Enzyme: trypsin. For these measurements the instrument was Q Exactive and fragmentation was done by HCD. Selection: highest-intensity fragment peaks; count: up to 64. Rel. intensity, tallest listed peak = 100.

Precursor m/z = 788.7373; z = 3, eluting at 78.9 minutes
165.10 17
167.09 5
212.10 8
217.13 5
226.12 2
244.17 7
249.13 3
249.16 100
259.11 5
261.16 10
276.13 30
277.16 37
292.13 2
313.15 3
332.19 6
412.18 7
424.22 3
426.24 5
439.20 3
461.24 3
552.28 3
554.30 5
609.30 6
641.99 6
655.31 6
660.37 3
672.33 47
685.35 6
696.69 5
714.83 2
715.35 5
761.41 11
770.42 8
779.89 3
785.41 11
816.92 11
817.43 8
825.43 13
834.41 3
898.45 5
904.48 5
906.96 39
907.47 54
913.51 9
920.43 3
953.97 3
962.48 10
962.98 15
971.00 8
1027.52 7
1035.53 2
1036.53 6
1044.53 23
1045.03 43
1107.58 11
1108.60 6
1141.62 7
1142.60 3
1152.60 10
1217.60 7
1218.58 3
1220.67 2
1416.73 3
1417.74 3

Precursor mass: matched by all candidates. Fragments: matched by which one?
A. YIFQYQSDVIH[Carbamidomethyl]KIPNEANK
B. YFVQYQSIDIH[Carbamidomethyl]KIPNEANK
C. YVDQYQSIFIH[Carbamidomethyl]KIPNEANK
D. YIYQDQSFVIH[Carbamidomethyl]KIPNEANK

A: YIFQYQSDVIH[Carbamidomethyl]KIPNEANK. The matched b and y ions number 19 for A, 10 for B, 9 for C and 12 for D.

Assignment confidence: very likely
Annotation:
212.10	int PN
249.16	a(2)
261.16	y(2)
276.13	int FQ
277.16	b(2)
292.13	int QY
332.19	y(3)
412.18	int PNEA
424.22	b(3)
439.20	int FQY
461.24	y(4)
552.28	b(4)
554.30	y(9) 2+
655.31	y(6)-NH3
660.37	y(11) 2+
672.33	y(6)
696.69	y(17) 3+
715.35	b(5)
761.41	y(13) 2+
785.41	y(7)
816.92	y(14)-NH3 2+
825.43	y(14) 2+
898.45	y(15)-NH3 2+
906.96	y(15) 2+
907.47	y(15) 2+ iso1
913.51	y(8)
962.48	y(16)-NH3 2+
971.00	y(16) 2+
1035.53	y(17)-H2O 2+
1044.53	y(17) 2+
1045.03	y(17) 2+ iso1
1107.58	y(9)
1220.67	y(10)
1417.74	y(12)-NH3